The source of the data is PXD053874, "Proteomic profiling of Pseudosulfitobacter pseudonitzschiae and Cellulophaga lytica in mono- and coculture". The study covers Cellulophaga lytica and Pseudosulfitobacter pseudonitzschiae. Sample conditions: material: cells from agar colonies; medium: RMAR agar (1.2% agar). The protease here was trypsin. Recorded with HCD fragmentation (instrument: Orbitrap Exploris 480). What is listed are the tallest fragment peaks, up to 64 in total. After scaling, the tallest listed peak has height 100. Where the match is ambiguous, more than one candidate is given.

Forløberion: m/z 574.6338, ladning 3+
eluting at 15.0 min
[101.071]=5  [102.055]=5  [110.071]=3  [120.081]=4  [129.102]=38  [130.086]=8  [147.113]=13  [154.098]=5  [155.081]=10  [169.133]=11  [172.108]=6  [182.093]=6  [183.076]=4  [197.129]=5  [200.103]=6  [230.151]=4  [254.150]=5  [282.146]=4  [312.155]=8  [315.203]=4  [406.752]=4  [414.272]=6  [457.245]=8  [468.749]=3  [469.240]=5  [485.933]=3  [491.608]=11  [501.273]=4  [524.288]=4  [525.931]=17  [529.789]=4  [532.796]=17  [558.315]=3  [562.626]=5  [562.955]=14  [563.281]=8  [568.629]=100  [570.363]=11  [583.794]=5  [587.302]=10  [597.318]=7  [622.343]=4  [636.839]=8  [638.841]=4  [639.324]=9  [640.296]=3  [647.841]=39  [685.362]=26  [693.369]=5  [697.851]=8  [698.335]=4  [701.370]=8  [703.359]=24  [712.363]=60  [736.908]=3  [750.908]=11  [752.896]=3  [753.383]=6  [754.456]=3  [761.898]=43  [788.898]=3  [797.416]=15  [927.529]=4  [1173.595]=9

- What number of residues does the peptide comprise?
  The peptide is 14 residues long.

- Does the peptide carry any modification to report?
  Nope.

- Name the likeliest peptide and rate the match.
  1. QAVETETREDRFIK, probability 99%

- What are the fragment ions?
  147.113 -> y1, 532.796 -> y8 2+, 597.318 -> y9 2+, 647.841 -> y10 2+, 712.363 -> y11 2+, 761.898 -> y12 2+, 797.416 -> y13 2+, 200.103 -> b2, 129.102 -> y1-H2O, 130.086 -> y1-NH3, 524.288 -> y8-NH3 2+, 638.841 -> y10-H2O 2+, 639.324 -> y10-NH3 2+, 703.359 -> y11-H2O 2+, 752.896 -> y12-H2O 2+, 753.383 -> y12-NH3 2+, 788.898 -> y13-NH3 2+, 182.093 -> b2-H2O, 183.076 -> b2-NH3, 282.146 -> b3-NH3, 640.296 -> b6-H2O, 101.071 -> a1, 172.108 -> a2, 568.629 -> parent-H2O 3+, 102.055 -> immonium E, 120.081 -> immonium F